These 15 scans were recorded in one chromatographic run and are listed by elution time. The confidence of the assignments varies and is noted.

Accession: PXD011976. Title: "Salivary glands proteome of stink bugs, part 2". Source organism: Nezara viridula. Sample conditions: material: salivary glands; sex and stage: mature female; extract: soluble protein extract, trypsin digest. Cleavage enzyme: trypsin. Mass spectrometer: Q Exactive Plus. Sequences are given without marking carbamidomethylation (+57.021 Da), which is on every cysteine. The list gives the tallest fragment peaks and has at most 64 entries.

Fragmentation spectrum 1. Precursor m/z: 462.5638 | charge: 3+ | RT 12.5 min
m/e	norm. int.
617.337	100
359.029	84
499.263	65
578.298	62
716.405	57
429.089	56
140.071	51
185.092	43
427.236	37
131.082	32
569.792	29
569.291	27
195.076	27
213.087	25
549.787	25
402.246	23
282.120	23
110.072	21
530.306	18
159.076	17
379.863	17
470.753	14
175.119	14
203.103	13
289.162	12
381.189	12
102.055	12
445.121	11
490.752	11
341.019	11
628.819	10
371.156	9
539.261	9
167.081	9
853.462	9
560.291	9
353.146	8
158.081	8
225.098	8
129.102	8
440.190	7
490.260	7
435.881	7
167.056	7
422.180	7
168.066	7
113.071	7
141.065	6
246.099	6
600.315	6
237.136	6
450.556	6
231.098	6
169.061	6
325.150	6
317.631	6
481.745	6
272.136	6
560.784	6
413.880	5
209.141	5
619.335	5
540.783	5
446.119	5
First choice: ETGTGSHVSQLNR
Confidence in the match: 0.99
Modifications: none
Elemental formula: C55H92N20O22
Mass error: +0.0 ppm
Matched intensity: 62%
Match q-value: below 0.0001
Peaks accounted for: 617.337 [y5] | 499.263 [y9^2] | 578.298 [y11^2] | 716.405 [y6] | 427.236 [y7^2] | 131.082 [internal TG-CO] | 569.792 [y11-H2O^2+i] | 569.291 [y11-H2O^2] | 213.087 [b2-H2O] | 549.787 [y10^2] | 402.246 [y3] | 282.120 [internal GSH] | 110.072 [immonium H] | 530.306 [y4] | 159.076 [internal TG] | 470.753 [y8^2] | 175.119 [y1] | 203.103 [a2] | 289.162 [y2] | 381.189 [internal GSHV] | 102.055 [a1] | 490.752 [y9-NH3^2] | 628.819 [y12^2] | 371.156 [b4-H2O] | 853.462 [y7] | 225.098 [internal SH] | 490.260 [y9-H2O^2] | 141.065 [internal TG-H2O] | 600.315 [y5-NH3] | 237.136 [internal HV] | 231.098 [b2] | 272.136 [y2-NH3] | 209.141 [internal HV-CO] | 540.783 [y10-H2O^2]

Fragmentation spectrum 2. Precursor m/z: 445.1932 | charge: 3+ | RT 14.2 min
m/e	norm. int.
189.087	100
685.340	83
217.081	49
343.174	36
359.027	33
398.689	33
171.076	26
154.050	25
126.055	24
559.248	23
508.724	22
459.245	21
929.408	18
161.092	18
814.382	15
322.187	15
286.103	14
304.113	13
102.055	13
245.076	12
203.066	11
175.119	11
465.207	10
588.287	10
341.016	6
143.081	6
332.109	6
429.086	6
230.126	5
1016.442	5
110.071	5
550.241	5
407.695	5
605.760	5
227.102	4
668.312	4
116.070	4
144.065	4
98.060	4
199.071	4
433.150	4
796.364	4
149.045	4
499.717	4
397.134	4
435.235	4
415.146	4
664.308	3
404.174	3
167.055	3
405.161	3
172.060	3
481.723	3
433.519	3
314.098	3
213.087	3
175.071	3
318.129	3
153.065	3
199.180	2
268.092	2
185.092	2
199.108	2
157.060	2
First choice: SETSDEPEHFR
Confidence in the match: 0.99
Modifications: none
Elemental formula: C55H80N16O23
Mass error: -0.3 ppm
Matched intensity: 73%
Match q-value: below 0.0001
Peaks accounted for: 189.087 [a2] | 685.340 [y5] | 217.081 [b2] | 343.174 [y5^2] | 398.689 [y6-H2O^2] | 559.248 [y9^2] | 508.724 [y8^2] | 459.245 [y3] | 929.408 [y7] | 814.382 [y6] | 322.187 [y2] | 286.103 [internal TSD-H2O] | 304.113 [internal TSD] | 102.055 [immonium E] | 245.076 [internal DE] | 203.066 [internal SD] | 175.119 [y1] | 465.207 [y7^2] | 588.287 [y4] | 332.109 [internal SDE] | 230.126 [y3^2] | 1016.442 [y8] | 110.071 [immonium H] | 550.241 [y9-H2O^2] | 407.695 [y6^2] | 227.102 [internal EP] | 668.312 [y5-NH3] | 199.071 [b2-H2O] | 796.364 [y6-H2O] | 499.717 [y8-H2O^2] | 405.161 [b4] | 314.098 [internal SDE-H2O] | 175.071 [internal SD-CO] | 318.129 [b3] | 199.108 [internal EP-CO]

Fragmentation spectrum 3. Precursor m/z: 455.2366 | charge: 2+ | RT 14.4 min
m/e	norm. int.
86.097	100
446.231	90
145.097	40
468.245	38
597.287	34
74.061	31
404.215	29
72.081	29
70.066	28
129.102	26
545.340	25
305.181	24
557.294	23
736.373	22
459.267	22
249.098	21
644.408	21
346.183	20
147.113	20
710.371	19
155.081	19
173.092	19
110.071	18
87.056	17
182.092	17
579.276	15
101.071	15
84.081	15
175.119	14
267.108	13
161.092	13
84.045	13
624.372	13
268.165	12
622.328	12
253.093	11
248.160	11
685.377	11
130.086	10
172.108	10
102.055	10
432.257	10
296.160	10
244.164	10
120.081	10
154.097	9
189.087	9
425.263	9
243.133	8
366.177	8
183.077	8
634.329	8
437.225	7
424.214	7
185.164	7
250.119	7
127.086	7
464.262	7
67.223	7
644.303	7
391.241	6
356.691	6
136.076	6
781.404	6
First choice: QAIEYGTK
Confidence in the match: 0.99
Modifications: none
Elemental formula: C40H64N10O14
Mass error: -1.9 ppm
Matched intensity: 48%
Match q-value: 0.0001
Peaks accounted for: 86.097 [immonium L/I] | 446.231 [parent-H2O^2] | 468.245 [y4] | 597.287 [y5] | 74.061 [immonium T] | 129.102 [y1-H2O] | 305.181 [y3] | 147.113 [y1] | 710.371 [y6] | 182.092 [b2-H2O] | 579.276 [y5-H2O] | 101.071 [a1] | 84.081 [immonium K-NH3] | 84.045 [immonium E-H2O] | 248.160 [y2] | 130.086 [y1-NH3] | 172.108 [a2] | 102.055 [immonium E] | 296.160 [b3-NH3] | 183.077 [b2-NH3] | 424.214 [b4-H2O] | 644.303 [b6-H2O] | 136.076 [immonium Y] | 781.404 [y7]
Likely interfering peptide: EHVLAVSR [z=2] - 175.119 [y1] | 267.108 [b2] | 366.177 [b3] | 432.257 [y4] | 545.340 [y5] | 644.408 [y6]

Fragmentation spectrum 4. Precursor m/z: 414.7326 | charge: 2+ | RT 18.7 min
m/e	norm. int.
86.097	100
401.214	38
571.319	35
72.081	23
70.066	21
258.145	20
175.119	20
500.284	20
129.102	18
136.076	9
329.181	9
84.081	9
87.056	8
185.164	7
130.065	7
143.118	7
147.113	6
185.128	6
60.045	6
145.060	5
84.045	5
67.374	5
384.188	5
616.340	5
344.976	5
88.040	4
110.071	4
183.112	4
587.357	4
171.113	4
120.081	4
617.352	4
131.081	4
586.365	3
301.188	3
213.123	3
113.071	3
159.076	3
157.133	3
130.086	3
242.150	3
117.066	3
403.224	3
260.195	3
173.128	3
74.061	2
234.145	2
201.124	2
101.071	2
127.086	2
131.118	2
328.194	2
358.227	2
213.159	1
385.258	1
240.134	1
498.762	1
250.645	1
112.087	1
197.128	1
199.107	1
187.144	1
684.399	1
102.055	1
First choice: SGLAVPER
Confidence in the match: 0.99
Modifications: none
Elemental formula: C35H61N11O12
Mass error: +0.6 ppm
Matched intensity: 69%
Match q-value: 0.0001
Peaks accounted for: 86.097 [immonium L/I] | 401.214 [y3] | 571.319 [y5] | 72.081 [immonium V] | 70.066 [immonium P] | 258.145 [b3] | 175.119 [y1] | 500.284 [y4] | 329.181 [b4] | 143.118 [internal GL-CO] | 185.128 [internal LA] | 60.045 [a1] | 145.060 [b2] | 84.045 [immonium E-H2O] | 384.188 [y3-NH3] | 171.113 [internal GL] | 301.188 [a4] | 157.133 [internal LA-CO] | 242.150 [internal GLA] | 117.066 [a2] | 240.134 [b3-H2O] | 250.645 [y4^2] | 112.087 [immonium R-NH3] | 197.128 [internal VP] | 684.399 [y6] | 102.055 [immonium E]

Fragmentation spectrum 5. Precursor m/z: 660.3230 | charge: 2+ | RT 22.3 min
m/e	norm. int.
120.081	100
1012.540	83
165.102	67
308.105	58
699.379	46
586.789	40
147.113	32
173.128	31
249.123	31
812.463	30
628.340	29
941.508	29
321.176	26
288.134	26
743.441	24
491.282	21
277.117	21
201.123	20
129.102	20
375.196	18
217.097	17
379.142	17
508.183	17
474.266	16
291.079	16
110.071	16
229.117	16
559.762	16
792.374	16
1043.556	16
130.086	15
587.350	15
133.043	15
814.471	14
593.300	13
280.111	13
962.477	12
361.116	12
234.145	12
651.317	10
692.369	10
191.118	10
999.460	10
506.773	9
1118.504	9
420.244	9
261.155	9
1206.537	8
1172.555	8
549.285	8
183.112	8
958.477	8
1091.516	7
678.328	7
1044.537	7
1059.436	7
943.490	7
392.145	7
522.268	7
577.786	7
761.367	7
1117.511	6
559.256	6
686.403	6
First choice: FCAEIAHAVSSK
Confidence in the match: 0.99
Modifications: only the fixed ones
Elemental formula: C57H90N16O18S
Mass error: -1.9 ppm
Matched intensity: 55%
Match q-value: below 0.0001
Peaks accounted for: 120.081 [immonium F] | 1012.540 [y10] | 308.105 [b2] | 699.379 [y7] | 586.789 [y11^2] | 147.113 [y1] | 812.463 [y8] | 628.340 [y6] | 941.508 [y9] | 321.176 [y3] | 491.282 [y5] | 129.102 [y1-H2O] | 379.142 [b3] | 508.183 [b4] | 110.071 [immonium H] | 130.086 [y1-NH3] | 133.043 [immonium C(cam)] | 280.111 [a2] | 361.116 [internal CAE] | 234.145 [y2] | 651.317 [parent-H2O^2] | 999.460 [b9] | 506.773 [y10^2] | 420.244 [y4] | 577.786 [y11-H2O^2]

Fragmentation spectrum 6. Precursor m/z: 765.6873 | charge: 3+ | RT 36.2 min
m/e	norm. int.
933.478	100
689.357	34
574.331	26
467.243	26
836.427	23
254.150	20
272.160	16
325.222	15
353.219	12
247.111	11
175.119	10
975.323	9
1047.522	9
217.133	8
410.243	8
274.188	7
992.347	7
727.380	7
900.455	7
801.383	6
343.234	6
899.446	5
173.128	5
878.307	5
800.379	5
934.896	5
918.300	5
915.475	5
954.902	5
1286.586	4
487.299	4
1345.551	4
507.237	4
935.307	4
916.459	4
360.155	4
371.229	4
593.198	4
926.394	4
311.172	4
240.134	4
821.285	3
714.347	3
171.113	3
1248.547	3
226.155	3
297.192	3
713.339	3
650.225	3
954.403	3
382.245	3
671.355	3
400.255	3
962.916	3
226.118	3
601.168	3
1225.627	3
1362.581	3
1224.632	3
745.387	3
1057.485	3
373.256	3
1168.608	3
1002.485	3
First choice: LGTVGPGYCDNNNPFDSNVVR
Confidence in the match: 0.99
Modifications: only the fixed ones
Elemental formula: C97H147N29O34S
Mass error: +0.6 ppm
Matched intensity: 68%
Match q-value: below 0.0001
Peaks accounted for: 933.478 [y8] | 689.357 [y6] | 574.331 [y5] | 467.243 [y8^2] | 836.427 [y7] | 254.150 [b3-H2O] | 272.160 [b3] | 353.219 [b4-H2O] | 175.119 [y1] | 1047.522 [y9] | 410.243 [b5-H2O] | 274.188 [y2] | 727.380 [b8-H2O] | 343.234 [a4] | 915.475 [y8-H2O] | 954.902 [y17-NH3^2+i] | 487.299 [y4] | 1345.551 [b13-NH3] | 916.459 [y8-NH3] | 360.155 [internal PFD] | 371.229 [b4] | 311.172 [internal VGPG] | 171.113 [b2] | 954.403 [y17-NH3^2] | 962.916 [y17^2] | 1362.581 [b13] | 745.387 [b8] | 373.256 [y3]

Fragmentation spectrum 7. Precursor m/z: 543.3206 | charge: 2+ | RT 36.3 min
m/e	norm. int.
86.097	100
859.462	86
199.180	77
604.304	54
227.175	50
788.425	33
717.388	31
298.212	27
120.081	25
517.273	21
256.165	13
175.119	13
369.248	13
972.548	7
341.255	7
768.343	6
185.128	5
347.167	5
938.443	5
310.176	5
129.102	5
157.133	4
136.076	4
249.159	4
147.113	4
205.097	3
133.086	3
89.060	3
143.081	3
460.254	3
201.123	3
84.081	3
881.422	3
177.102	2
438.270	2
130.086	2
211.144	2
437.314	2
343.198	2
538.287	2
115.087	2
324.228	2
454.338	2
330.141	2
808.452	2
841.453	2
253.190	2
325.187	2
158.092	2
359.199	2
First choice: LLAALSGLGDR
Confidence in the match: 0.99
Modifications: none
Elemental formula: C47H84N14O15
Mass error: +2.4 ppm
Matched intensity: 86%
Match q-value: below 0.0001
Peaks accounted for: 86.097 [immonium L/I] | 859.462 [y9] | 199.180 [a2] | 604.304 [y6] | 227.175 [b2] | 788.425 [y8] | 717.388 [y7] | 298.212 [b3] | 517.273 [y5] | 256.165 [internal LAA] | 175.119 [y1] | 369.248 [b4] | 972.548 [y10] | 341.255 [a4] | 185.128 [internal LA] | 347.167 [y3] | 157.133 [internal LA-CO] | 143.081 [internal AA] | 460.254 [y4] | 201.123 [internal LS] | 343.198 [internal AALS] | 115.087 [internal AA-CO] | 330.141 [y3-NH3] | 841.453 [y9-H2O] | 158.092 [y1-NH3] | 359.199 [y7^2]

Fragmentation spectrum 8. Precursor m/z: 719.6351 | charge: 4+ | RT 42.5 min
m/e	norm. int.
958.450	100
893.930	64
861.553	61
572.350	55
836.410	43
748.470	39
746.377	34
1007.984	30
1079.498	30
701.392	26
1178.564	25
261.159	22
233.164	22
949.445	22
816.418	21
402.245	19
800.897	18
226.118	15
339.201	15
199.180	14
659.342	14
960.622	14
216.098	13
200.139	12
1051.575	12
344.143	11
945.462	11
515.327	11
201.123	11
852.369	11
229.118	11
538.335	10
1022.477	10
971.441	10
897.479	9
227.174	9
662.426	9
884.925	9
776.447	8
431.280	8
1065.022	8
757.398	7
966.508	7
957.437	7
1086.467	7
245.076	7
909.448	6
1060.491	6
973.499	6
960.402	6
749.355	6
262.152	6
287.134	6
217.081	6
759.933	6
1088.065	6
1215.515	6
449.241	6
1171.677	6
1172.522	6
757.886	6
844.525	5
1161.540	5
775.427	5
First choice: AKPQLPLLVEDASRPVTDEDEGLNIR
Confidence in the match: 0.99
Modifications: none
Elemental formula: C124H207N35O43
Mass error: +0.9 ppm
Matched intensity: 71%
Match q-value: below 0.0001
Peaks accounted for: 958.450 [y17^2] | 893.930 [y16^2] | 861.553 [b8] | 572.350 [y5] | 836.410 [y15^2] | 748.470 [b7] | 1007.984 [y18^2] | 701.392 [y6] | 261.159 [b5-NH3^2] | 949.445 [y17-H2O^2] | 816.418 [y7] | 402.245 [y3] | 800.897 [y14^2] | 226.118 [internal PQ] | 339.201 [internal PQL] | 199.180 [internal LL-CO] | 960.622 [b9] | 200.139 [b2] | 344.143 [internal VED] | 945.462 [y8] | 515.327 [y4] | 201.123 [internal VT] | 229.118 [internal VE] | 538.335 [b5] | 227.174 [internal LL] | 662.426 [internal PQLPLL] | 884.925 [y16-H2O^2] | 431.280 [b8^2] | 245.076 [internal ED] | 1060.491 [y9] | 217.081 [internal TD] | 759.933 [b14^2] | 1088.065 [b20^2] | 844.525 [b8-NH3] | 1161.540 [y10]

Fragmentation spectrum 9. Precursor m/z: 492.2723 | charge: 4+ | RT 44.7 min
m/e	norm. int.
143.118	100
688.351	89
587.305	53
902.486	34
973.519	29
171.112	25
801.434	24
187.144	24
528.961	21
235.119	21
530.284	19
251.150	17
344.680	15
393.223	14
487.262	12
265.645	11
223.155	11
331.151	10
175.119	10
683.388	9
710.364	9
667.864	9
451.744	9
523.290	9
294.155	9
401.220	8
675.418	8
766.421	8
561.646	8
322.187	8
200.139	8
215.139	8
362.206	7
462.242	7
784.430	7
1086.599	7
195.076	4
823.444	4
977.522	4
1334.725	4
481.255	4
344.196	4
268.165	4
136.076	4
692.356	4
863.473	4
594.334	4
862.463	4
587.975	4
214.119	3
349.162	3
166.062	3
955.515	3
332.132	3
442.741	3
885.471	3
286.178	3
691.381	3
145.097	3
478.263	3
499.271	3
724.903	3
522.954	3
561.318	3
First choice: AVNPHLFTIATLTGHAFR
Confidence in the match: 0.99
Modifications: none
Elemental formula: C91H140N26O23
Mass error: +0.8 ppm
Matched intensity: 84%
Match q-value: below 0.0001
Peaks accounted for: 143.118 [a2] | 688.351 [y6] | 587.305 [y5] | 902.486 [y8] | 973.519 [y9] | 171.112 [b2] | 801.434 [y7] | 187.144 [internal TI-CO] | 528.961 [y14^3] | 235.119 [internal PH] | 530.284 [y4] | 251.150 [internal HL] | 344.680 [y6^2] | 393.223 [y3] | 487.262 [y9^2] | 265.645 [y4^2] | 223.155 [internal HL-CO] | 175.119 [y1] | 667.864 [y12^2] | 451.744 [y8^2] | 294.155 [y5^2] | 401.220 [y7^2] | 322.187 [y2] | 215.139 [internal TI] | 362.206 [internal LFT] | 462.242 [internal NPHL] | 784.430 [y14-NH3^2] | 1086.599 [y10] | 1334.725 [y12] | 344.196 [internal LFT-H2O] | 268.165 [internal TIA-H2O] | 863.473 [b8-H2O+i] | 594.334 [y11^2] | 862.463 [b8-H2O] | 214.119 [internal VN] | 349.162 [internal NPH] | 955.515 [y9-H2O] | 442.741 [y8-H2O^2] | 286.178 [internal TIA] | 478.263 [y9-H2O^2]

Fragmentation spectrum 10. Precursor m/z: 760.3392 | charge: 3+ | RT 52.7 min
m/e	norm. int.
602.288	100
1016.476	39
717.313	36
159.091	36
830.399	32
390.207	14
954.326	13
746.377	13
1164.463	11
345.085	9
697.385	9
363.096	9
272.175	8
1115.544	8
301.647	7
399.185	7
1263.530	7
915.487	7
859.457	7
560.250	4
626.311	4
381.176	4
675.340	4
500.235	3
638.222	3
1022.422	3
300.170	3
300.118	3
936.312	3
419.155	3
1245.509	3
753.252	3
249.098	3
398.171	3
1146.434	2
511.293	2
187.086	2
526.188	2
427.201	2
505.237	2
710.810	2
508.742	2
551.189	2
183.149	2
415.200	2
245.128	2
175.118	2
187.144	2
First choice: DSCFQDSGGPLVWLDPDTNR
Confidence in the match: 0.99
Modifications: only the fixed ones
Elemental formula: C97H143N27O35S
Mass error: -0.1 ppm
Matched intensity: 79%
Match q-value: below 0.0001
Peaks accounted for: 602.288 [y5] | 1016.476 [y8] | 717.313 [y6] | 159.091 [immonium W] | 830.399 [y7] | 390.207 [y3] | 954.326 [b9] | 1164.463 [b11] | 345.085 [b3-H2O] | 363.096 [b3] | 272.175 [internal WL-CO] | 1115.544 [y9] | 301.647 [y5^2] | 1263.530 [b12] | 500.235 [y8-NH3^2] | 638.222 [b5] | 300.170 [internal WL] | 936.312 [b9-H2O] | 1245.509 [b12-H2O] | 753.252 [b6] | 505.237 [y4] | 508.742 [y8^2] | 551.189 [internal CFQD] | 415.200 [internal WLD] | 175.118 [y1]

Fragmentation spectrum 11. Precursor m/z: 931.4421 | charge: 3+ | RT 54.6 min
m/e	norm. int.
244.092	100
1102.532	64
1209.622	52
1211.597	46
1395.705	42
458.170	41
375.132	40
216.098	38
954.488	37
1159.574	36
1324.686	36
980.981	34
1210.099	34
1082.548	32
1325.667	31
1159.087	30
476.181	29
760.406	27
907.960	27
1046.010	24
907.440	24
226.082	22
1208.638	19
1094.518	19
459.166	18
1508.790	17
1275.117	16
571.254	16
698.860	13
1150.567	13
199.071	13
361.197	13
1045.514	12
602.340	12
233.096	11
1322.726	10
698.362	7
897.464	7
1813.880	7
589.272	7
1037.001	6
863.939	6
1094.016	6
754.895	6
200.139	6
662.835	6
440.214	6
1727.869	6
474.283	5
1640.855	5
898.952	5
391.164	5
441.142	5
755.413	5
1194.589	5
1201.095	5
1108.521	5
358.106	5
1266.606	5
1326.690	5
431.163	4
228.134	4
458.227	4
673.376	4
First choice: NEMTINEFSSMLALEQGHSAQLWR
Confidence in the match: 0.99
Modifications: none
Elemental formula: C120H186N34O39S2
Mass error: -0.5 ppm
Matched intensity: 73%
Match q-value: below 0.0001
Peaks accounted for: 244.092 [b2] | 1102.532 [y19^2] | 1211.597 [y10] | 1395.705 [y12] | 458.170 [b4-H2O] | 375.132 [b3] | 216.098 [a2] | 954.488 [y8] | 1324.686 [y11] | 980.981 [y17^2] | 1082.548 [y9] | 1159.087 [y20^2] | 476.181 [b4] | 760.406 [y6] | 1046.010 [y18^2+i] | 907.440 [y16^2] | 226.082 [b2-H2O] | 1508.790 [y13] | 1275.117 [y22^2] | 571.254 [b5-H2O] | 1150.567 [y20-NH3^2] | 361.197 [y2] | 1045.514 [y18^2] | 602.340 [y4] | 233.096 [internal MT] | 698.362 [y12^2] | 897.464 [y7] | 1813.880 [y16] | 589.272 [b5] | 1037.001 [y18-NH3^2] | 863.939 [y15^2] | 1094.016 [y19-NH3^2] | 754.895 [y13^2] | 200.139 [internal IN-CO] | 662.835 [y11^2] | 474.283 [y3] | 898.952 [y16-NH3^2] | 1201.095 [y21-NH3^2] | 358.106 [b3-NH3] | 1266.606 [y22-NH3^2] | 228.134 [internal IN] | 458.227 [internal TINE] | 673.376 [y5]

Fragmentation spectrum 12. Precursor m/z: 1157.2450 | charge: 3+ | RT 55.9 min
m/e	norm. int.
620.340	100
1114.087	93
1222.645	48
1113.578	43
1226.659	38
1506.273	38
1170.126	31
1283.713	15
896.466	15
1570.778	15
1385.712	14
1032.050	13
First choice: NSEENSDELLIYDRPPVIYPSSAFIPFQTK
Confidence in the match: 0.60
Peaks accounted for: 620.340 [y5] | 1114.087 [y19^2+i] | 1222.645 [y11] | 1113.578 [y19^2] | 1226.659 [y21^2] | 1170.126 [y20^2] | 1385.712 [y12] | 1032.050 [y18^2]

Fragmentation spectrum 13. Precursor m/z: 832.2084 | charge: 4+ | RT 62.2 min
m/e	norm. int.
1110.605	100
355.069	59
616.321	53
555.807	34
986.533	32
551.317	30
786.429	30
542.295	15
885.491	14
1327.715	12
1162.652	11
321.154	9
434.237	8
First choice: LIAASQSPAFPIMPLGAPGPSIVPQVGIPAAMAR
Confidence in the match: 0.60
Peaks accounted for: 1110.605 [y11] | 616.321 [y6] | 555.807 [y11^2] | 986.533 [b10] | 551.317 [internal PGPSIV] | 786.429 [y8] | 885.491 [y9] | 1327.715 [b13]

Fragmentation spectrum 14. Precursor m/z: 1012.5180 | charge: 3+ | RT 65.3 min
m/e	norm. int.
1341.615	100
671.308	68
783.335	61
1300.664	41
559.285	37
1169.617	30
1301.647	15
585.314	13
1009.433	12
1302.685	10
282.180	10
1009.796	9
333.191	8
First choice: LIGDPNLEFVAMPALLPPEVNMDPEWK
Confidence in the match: 0.60
Peaks accounted for: 1341.615 [y11] | 671.308 [y11^2] | 1300.664 [b12] | 559.285 [y4] | 1169.617 [b11] | 282.180 [internal PAL] | 333.191 [y2]

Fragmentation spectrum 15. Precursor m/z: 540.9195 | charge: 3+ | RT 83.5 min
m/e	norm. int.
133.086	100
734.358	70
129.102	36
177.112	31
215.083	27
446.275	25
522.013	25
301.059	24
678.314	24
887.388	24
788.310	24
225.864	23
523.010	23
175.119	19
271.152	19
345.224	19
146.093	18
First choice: KGDDWEGVCQTGIR
Confidence in the match: 0.90
Modifications: only the fixed ones
Elemental formula: C67H105N21O24S
Mass error: +0.3 ppm
Matched intensity: 34%
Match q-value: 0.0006
Peaks accounted for: 734.358 [y6] | 446.275 [y4] | 887.388 [b8] | 788.310 [b7] | 175.119 [y1] | 345.224 [y3]